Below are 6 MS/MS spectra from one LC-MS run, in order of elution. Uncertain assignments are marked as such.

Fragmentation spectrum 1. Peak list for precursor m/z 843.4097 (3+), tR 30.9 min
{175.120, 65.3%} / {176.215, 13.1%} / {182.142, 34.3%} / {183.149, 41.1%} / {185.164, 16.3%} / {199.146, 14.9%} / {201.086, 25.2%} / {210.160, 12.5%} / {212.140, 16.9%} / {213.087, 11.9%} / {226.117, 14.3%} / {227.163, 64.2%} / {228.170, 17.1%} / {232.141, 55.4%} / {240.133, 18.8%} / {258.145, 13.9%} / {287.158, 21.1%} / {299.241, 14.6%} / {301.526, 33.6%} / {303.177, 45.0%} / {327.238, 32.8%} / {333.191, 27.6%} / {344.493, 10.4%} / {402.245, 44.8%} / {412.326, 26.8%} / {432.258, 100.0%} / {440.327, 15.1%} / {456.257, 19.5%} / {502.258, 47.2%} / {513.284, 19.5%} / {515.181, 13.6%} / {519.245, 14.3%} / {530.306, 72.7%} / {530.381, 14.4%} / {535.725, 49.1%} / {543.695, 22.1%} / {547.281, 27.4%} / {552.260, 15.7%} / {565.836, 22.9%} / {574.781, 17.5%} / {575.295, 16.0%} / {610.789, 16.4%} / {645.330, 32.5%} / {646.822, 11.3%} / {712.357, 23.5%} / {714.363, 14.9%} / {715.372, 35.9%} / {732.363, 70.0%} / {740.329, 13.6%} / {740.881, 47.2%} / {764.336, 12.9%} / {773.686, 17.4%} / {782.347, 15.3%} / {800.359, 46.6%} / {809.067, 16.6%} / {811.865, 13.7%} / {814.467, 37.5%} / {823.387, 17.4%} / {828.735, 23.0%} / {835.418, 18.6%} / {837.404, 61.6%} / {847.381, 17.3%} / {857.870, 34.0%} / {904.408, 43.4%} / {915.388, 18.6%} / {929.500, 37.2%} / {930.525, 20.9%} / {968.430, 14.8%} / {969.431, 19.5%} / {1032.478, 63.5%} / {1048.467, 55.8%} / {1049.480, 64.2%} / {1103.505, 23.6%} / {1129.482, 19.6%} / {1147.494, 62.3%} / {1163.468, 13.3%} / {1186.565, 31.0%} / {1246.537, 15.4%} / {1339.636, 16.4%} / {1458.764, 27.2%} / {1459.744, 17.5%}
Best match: RVTITKDDTTIVDGGGNSEDVTGR, carrying a sodium ion in place of a proton (+21.982 Da) at an undetermined site - 40%
Observed mass: 2527.207 Da
Peak annotations:
y1 175.120
y2 232.141
y3 333.191
y4 432.258
y5 547.281
y11 1048.467
y16++ 800.359
y17++ 857.870
y18++ 915.388
y23++ 1186.565
b7 814.467
b8 929.500
b13++ 740.881
b8-H2O++ 456.257
b13-NH3++ 732.363
precursor-H2O+++ 837.404
internal-VTG-H2O 240.133
internal-VTG 258.145

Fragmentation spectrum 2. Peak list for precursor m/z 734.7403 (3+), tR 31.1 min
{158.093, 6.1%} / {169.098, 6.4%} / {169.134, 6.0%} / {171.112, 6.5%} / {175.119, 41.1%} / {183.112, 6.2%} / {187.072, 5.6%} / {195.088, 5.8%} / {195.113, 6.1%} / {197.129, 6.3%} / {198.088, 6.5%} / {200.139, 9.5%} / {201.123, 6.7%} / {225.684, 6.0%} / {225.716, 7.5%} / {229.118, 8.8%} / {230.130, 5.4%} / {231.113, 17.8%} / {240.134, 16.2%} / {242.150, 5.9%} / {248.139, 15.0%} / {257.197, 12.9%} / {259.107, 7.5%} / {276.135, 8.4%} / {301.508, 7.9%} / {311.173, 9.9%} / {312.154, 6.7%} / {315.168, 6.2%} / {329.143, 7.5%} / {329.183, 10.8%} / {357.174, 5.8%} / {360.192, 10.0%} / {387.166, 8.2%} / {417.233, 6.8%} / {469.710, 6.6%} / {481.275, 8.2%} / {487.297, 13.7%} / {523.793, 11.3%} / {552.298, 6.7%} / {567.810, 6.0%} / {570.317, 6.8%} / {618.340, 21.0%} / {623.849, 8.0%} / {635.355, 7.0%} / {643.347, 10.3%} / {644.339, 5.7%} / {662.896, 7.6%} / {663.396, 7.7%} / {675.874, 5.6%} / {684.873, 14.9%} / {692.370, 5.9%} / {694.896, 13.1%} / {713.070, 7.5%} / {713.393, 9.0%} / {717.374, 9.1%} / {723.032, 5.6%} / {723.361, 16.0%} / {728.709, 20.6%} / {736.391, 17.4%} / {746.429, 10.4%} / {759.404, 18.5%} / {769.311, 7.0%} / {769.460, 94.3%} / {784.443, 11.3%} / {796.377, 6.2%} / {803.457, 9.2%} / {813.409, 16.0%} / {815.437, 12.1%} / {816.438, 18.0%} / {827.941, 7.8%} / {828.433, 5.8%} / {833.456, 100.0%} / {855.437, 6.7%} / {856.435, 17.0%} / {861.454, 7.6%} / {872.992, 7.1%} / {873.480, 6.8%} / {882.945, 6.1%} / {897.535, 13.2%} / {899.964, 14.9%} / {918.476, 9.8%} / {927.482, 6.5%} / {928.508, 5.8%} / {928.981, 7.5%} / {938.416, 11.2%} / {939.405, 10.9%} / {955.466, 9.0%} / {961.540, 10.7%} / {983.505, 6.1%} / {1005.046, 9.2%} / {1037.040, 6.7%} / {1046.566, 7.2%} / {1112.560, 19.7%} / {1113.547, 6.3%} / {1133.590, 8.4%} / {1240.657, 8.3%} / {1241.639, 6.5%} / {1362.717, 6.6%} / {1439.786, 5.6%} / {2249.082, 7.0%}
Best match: KAEQLGADLGEKKPTVTM[+15.9949]LR with an M+1 precursor - 99%
Molecular formula: C94H165N27O31S
Theoretical neutral mass: 2200.1886 Da
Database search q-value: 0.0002
Observed mass: 2201.199 Da (M+1 peak)
Order not fixed by the main ion series: G6-D8, L9-G10, V16-L19
Peak annotations:
y1 175.119
y5 635.355
y6 736.391
y7 833.456
y7++ 417.233
y8 961.540
y8++ 481.275
y12++ 694.896
y15++ 816.438
y16++ 872.992
y19++ 1037.040
b2 200.139
b3 329.183
b5 570.317
b8 813.409
b10 983.505
b11 1112.560
b12 1240.657
b13++ 684.873
y1-NH3 158.093
y5-NH3 618.340
y6-NH3++ 360.192
y7-CH4SO 769.460
y7-H2O 815.437
y12-CH4SO++ 662.896
y15-CH4SO++ 784.443
y17-NH3++ 928.508
b2-NH3 183.112
b3-H2O 311.173
b3-NH3 312.154
b8-NH3 796.377
b13-H2O++ 675.874
b19-H2O++ 1005.046
precursor-CH4SO+++ 713.070
internal-LGA 242.150
internal-GEK 315.168
internal-AEQ 329.143
internal-LGAD 357.174
y12-CH4SO++ isotope 663.396

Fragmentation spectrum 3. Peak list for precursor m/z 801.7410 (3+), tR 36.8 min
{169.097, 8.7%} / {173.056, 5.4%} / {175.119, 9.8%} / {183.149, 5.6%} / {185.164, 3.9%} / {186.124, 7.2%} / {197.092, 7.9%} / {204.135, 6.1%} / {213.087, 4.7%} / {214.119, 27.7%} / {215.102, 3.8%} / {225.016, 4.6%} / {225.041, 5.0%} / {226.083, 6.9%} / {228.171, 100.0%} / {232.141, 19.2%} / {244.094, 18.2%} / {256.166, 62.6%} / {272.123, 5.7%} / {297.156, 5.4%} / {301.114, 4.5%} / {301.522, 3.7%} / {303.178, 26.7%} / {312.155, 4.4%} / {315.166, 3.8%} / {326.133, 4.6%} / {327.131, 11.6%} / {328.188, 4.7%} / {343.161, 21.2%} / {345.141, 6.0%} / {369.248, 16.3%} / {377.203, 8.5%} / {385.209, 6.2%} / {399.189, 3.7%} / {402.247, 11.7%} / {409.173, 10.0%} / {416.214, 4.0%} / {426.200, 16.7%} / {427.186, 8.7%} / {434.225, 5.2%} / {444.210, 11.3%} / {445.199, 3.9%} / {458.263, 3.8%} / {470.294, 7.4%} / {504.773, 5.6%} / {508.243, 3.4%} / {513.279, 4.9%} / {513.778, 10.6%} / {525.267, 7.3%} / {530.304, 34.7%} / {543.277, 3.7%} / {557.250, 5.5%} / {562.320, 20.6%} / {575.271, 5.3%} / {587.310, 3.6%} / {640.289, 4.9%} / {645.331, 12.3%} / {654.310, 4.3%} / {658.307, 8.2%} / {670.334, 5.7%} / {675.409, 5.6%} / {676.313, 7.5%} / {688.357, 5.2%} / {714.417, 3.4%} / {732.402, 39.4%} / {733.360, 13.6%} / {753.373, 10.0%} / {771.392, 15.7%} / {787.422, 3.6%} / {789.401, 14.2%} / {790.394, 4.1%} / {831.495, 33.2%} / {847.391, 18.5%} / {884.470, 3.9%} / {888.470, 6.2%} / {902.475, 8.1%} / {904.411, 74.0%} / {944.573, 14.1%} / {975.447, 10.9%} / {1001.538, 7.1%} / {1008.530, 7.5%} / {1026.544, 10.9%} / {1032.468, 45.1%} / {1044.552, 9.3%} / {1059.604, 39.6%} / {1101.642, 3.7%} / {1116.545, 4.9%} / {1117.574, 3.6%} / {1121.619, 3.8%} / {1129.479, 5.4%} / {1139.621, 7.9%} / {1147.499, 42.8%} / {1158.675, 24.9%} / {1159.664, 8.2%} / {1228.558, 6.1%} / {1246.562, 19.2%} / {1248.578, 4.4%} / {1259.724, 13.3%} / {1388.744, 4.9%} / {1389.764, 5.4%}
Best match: [+57.0215]-VVITKDETTIVDGAGDSDQVAGR - 70%
Observed mass: 2402.201 Da
Peak annotations:
y1 175.119
y2 232.141
y3 303.178
y4 402.247
y5 530.304
y6 645.331
y8 847.391
y9 904.411
y10 975.447
y11 1032.468
y12 1147.499
y13 1246.562
b2 256.166
b3 369.248
b4 470.294
b9 1044.552
y5-NH3 513.279
y12-H2O 1129.479
y13-H2O 1228.558
b9-H2O 1026.544
b9-H2O++ 513.778
b10-H2O 1139.621
a2 228.171
internal-DG 173.056
internal-VD 215.102
internal-DQ 244.094
internal-VDG 272.123
internal-DGAG 301.114
internal-IVD 328.188
internal-DQV 343.161
internal-IVDG 385.209
internal-ITKD 458.263

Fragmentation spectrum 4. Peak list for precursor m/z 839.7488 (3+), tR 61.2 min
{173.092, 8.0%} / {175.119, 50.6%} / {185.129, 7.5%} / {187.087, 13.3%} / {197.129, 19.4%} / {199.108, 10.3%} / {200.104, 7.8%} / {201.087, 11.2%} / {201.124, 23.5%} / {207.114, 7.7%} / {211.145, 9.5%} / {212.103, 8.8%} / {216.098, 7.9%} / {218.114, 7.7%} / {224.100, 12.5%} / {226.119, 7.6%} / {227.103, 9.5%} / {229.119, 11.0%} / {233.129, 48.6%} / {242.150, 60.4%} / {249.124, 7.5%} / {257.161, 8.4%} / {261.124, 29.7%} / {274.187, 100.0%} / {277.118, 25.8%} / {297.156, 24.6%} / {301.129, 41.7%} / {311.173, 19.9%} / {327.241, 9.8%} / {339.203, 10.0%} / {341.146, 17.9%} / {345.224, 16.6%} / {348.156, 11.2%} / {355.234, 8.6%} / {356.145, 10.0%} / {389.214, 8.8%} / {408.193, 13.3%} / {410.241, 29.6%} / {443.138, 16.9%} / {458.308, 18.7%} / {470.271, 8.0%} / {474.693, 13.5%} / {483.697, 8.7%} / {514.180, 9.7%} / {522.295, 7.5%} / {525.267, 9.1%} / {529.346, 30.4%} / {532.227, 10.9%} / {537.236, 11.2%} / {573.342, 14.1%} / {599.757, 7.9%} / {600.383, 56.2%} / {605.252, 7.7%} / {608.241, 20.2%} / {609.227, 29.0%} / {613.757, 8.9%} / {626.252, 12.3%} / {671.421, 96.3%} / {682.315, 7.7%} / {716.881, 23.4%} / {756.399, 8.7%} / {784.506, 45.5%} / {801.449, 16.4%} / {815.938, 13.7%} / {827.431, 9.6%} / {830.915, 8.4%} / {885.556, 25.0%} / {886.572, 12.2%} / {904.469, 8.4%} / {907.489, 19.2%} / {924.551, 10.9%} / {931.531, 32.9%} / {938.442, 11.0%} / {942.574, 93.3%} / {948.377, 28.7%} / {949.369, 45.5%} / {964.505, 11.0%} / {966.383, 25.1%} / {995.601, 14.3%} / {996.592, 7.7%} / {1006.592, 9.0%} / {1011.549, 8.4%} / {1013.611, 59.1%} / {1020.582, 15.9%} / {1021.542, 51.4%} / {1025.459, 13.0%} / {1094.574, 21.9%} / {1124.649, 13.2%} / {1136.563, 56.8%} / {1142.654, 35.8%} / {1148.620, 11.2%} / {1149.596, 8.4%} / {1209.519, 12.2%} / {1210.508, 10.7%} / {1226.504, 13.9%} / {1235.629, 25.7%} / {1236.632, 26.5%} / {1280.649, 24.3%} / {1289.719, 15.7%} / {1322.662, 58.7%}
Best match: QSASHDPAGDPYFEAGTLAAALAVR with an M+2 precursor - 99%
Molecular formula: C110H167N31O37
Theoretical neutral mass: 2514.2139 Da
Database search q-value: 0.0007
Observed mass: 2516.225 Da (M+2 peak)
Order not fixed by the main ion series: Q1-S2, A3-D6, P7-D10
Peak annotations:
y1 175.119
y2 274.187
y3 345.224
y4 458.308
y5 529.346
y6 600.383
y7 671.421
y8 784.506
y9 885.556
y10 942.574
y11 1013.611
y12 1142.654
y13 1289.719
b2 216.098
b6 626.252
b10 966.383
b10++ 483.697
b11++ 532.227
b12 1226.504
b12++ 613.757
y2-NH3 257.161
y11-H2O 995.601
y11-NH3 996.592
y12-H2O 1124.649
b6-H2O 608.241
b6-NH3 609.227
b10-H2O 948.377
b10-NH3 949.369
b10-H2O++ 474.693
internal-EA-CO 173.092
internal-LA 185.129
internal-EA 201.087
internal-PAG 226.119
internal-PY-CO 233.129
internal-FE-CO 249.124
internal-PY 261.124
internal-FE 277.118
internal-DPAG 341.146
internal-FEA 348.156
internal-ALAV 355.234
internal-PYF 408.193
internal-PYFE 537.236

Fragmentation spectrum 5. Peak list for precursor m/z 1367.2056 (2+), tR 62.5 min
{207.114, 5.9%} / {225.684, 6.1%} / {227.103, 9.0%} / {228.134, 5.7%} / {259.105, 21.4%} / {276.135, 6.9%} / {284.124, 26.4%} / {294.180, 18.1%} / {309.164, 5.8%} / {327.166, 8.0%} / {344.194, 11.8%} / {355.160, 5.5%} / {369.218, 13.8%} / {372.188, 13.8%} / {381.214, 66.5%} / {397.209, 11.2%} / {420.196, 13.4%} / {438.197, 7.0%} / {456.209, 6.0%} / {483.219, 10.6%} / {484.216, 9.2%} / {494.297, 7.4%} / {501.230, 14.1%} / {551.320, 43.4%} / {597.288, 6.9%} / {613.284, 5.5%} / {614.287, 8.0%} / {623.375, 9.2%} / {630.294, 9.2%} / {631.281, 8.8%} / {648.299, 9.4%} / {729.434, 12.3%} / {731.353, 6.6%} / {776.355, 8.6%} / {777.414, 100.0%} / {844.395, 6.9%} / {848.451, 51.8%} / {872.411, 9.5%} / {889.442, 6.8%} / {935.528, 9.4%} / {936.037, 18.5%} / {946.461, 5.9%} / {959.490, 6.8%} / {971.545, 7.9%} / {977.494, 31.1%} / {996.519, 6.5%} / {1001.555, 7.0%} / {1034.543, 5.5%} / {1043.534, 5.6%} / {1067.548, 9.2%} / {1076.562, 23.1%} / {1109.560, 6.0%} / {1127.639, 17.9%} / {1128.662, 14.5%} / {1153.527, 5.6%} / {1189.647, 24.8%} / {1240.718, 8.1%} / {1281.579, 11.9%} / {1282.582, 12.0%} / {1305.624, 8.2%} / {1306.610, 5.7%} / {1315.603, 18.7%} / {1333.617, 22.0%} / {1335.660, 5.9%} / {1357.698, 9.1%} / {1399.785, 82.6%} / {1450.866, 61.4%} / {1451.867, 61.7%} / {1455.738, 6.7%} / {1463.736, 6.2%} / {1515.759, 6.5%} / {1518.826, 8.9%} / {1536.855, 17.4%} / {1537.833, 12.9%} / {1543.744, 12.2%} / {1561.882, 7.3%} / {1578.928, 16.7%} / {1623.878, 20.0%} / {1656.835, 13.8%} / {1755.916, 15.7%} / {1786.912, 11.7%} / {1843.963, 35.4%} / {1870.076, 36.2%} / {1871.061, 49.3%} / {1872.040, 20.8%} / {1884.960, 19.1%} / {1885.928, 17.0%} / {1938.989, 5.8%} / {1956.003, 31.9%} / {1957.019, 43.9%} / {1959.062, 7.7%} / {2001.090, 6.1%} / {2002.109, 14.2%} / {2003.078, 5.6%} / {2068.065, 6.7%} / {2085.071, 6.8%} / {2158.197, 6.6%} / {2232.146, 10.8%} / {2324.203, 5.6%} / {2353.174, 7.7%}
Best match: GSNLEFQLGYSHPILVEAPEGISFK with an M+1 precursor - 99%
Molecular formula: C126H190N30O38
Theoretical neutral mass: 2731.3857 Da
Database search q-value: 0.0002
Observed mass: 2732.397 Da (M+1 peak)
Order not fixed by the main ion series: G1-N3, P13-I14, P19-E20, F24-K25
Peak annotations:
y2 294.180
y3 381.214
y4 494.297
y5 551.320
y7 777.414
y8 848.451
y9 977.494
y10 1076.562
y11 1189.647
y13 1399.785
y14 1536.855
y15 1623.878
y16 1786.912
y17 1843.963
y18 1957.019
y20 2232.146
b3 259.105
b4 372.188
b5 501.230
b6 648.299
b7 776.355
b8 889.442
b9 946.461
b12 1333.617
b14 1543.744
b15 1656.835
b16 1755.916
b17 1884.960
b18 1956.003
y9-H2O 959.490
y14-H2O 1518.826
y19-NH3 2068.065
y19-NH3++ 1034.543
b4-NH3 355.160
b5-H2O 483.219
b6-H2O 630.294
b6-NH3 631.281
b8-NH3 872.411
b12-H2O 1315.603
a4 344.194
a12 1305.624
a14 1515.759
precursor-H2O++ 1357.698
internal-PE 227.103
internal-NL 228.134
internal-FQ 276.135
internal-PEG 284.124
internal-VEAP 397.209
internal-PILVEA 623.375

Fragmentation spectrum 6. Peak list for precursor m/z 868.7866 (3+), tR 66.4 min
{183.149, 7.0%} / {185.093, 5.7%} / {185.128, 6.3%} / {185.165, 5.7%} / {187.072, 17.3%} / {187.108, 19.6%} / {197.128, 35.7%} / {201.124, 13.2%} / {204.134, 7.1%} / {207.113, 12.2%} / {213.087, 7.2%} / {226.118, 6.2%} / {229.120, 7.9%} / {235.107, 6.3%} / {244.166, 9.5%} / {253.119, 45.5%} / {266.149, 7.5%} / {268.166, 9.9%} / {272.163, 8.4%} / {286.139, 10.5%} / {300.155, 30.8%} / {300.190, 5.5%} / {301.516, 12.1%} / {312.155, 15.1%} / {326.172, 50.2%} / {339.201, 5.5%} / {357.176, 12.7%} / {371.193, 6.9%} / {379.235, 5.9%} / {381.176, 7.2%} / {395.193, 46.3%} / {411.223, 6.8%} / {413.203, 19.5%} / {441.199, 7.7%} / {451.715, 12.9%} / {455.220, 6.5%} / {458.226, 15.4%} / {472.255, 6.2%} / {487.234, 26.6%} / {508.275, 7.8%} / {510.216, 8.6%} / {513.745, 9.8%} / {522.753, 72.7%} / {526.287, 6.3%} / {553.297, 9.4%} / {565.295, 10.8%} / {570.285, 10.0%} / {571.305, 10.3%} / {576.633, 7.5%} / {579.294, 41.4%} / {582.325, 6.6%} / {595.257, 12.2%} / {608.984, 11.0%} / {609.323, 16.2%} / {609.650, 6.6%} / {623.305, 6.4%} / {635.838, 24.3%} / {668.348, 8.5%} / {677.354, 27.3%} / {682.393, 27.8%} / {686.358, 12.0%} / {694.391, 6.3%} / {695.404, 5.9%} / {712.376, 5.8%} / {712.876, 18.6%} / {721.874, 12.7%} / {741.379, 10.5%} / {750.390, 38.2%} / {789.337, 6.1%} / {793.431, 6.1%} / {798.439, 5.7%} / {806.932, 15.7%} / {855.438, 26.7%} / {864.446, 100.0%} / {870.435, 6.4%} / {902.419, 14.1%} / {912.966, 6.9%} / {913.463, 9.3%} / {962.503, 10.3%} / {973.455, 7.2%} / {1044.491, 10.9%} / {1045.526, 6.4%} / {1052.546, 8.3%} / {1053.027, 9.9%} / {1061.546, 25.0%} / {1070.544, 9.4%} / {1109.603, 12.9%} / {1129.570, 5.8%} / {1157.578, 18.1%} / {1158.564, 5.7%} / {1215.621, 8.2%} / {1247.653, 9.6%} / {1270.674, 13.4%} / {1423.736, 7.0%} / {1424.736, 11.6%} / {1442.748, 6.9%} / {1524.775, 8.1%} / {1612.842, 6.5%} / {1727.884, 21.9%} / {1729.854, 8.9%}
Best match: EHRGDGHLAALLTAGLDPVESLVSF - 99%
Molecular formula: C115H182N32O37
Theoretical neutral mass: 2603.3344 Da
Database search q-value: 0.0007
Observed mass: 2603.338 Da
Order not fixed by the main ion series: E1-D5, G6-H7, E20-S21, L22-V23, S24-F25
Peak annotations:
y2 253.119
b5 595.257
b7 789.337
b8 902.419
b8++ 451.715
b9 973.455
b9++ 487.234
b10 1044.491
b10++ 522.753
b11 1157.578
b11++ 579.294
b12 1270.674
b12++ 635.838
b13++ 686.358
b14 1442.748
b14++ 721.874
b15++ 750.390
b16 1612.842
b16++ 806.932
b17 1727.884
b17++ 864.446
b18++ 912.966
b19++ 962.503
b21++ 1070.544
y2-H2O 235.107
y12-H2O 1215.621
b10-H2O++ 513.745
b11-H2O++ 570.285
b13-H2O++ 677.354
b14-H2O 1424.736
b14-H2O++ 712.876
b15-H2O++ 741.379
b17-H2O++ 855.438
b21-H2O++ 1061.546
internal-DP-CO 185.093
internal-LA 185.128
internal-VS 187.108
internal-PV 197.128
internal-SL 201.124
internal-DP 213.087
internal-LD 229.120
internal-GLD 286.139
internal-SLV 300.190
internal-DPV 312.155
internal-LDP 326.172
internal-AGLD 357.176
internal-PVES 413.203
internal-DPVE 441.199
internal-PVESL 526.287
b18++ isotope 913.463

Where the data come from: The sample derives from Streptomyces peucetius subsp. caesius. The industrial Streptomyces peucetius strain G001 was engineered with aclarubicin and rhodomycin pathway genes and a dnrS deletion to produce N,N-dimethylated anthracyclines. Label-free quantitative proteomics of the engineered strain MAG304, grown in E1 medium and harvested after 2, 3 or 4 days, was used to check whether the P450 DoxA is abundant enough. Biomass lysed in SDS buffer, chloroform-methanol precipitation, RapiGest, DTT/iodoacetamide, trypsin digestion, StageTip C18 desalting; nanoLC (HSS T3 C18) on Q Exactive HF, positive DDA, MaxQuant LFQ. Protease used: trypsin. The fragmentation method was HCD, and the measurements were made on Q Exactive HF.